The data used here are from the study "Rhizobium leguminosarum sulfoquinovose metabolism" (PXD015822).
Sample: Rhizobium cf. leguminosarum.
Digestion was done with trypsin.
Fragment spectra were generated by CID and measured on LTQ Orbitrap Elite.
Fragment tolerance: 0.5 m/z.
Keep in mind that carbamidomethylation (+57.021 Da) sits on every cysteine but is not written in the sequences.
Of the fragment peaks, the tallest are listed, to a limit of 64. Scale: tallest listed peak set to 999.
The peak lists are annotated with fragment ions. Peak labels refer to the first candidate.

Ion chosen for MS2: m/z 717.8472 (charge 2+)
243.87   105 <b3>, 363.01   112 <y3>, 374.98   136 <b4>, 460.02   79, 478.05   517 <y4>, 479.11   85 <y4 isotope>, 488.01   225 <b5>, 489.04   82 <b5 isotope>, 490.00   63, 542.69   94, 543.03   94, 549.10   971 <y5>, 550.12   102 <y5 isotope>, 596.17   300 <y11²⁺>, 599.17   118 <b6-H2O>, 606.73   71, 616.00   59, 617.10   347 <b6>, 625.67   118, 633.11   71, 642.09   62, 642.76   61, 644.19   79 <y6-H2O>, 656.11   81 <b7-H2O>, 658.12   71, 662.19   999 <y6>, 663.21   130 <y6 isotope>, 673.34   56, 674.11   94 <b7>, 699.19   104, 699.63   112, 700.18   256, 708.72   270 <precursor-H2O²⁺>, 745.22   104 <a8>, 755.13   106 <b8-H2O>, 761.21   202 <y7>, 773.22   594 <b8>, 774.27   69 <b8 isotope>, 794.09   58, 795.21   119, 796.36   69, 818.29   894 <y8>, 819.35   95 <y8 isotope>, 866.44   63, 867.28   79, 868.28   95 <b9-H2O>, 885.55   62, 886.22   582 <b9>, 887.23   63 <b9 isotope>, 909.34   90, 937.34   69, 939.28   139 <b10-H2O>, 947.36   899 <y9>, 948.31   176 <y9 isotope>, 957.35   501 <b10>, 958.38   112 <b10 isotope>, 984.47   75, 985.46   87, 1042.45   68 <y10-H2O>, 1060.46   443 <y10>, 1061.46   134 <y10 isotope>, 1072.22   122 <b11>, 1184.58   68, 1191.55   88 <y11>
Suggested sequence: DGAMLEGVIADTSR
Confidence in the match: 99%
Mods: none
Chemical formula: C58H99N17O23S
Precursor error: -1.5 ppm
Share of listed intensity explained: 82%
Cleavages seen: 9 of 13
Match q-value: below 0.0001
Observed mass: 1433.680 Da